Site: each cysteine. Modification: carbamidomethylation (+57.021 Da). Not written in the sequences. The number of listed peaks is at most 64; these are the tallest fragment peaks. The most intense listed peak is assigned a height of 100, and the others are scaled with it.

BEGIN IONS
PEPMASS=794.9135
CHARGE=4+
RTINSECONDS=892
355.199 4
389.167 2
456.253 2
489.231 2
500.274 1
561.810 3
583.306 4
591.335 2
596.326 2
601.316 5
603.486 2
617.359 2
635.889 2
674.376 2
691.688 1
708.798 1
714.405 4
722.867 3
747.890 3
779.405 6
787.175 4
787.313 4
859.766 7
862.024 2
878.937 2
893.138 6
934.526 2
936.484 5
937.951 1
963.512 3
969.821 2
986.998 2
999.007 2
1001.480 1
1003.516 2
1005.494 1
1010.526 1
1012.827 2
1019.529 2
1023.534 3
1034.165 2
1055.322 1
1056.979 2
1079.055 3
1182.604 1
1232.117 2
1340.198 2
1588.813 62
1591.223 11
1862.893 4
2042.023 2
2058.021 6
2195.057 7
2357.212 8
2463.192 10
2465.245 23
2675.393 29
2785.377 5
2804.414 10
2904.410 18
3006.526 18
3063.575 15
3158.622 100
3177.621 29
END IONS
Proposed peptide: IGTTEVIPGLAEKWEVSEDGKTYTFHLR (0.90)
Formula: C144H222N36O45
Precursor error: +1.9 ppm
Share of listed intensity explained: 35%
From protein: Dipeptide-binding protein (dppA, P23847)
Residues: 69-96
Taxon: Escherichia coli
Annotated peaks: {"b4-H2O": 355.199, "GTTE internal": 389.167, "y9(2+)": 561.810, "b6-H2O": 583.306, "b6": 601.316, "b7": 714.405, "y21(2+)": 1232.117, "precursor(2+)": 1588.813, "y21": 2463.192, "y23": 2675.393, "y24": 2804.414, "y26": 3006.526, "y27": 3063.575}

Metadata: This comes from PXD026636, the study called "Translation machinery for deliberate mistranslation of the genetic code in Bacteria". Source organism: Escherichia coli. Conditions of this sample: material: affinity-purified GFP-mCherry reporter protein; extract: trypsin and chymotrypsin digest. The protease used was trypsin. Spectra from timsTOF Pro.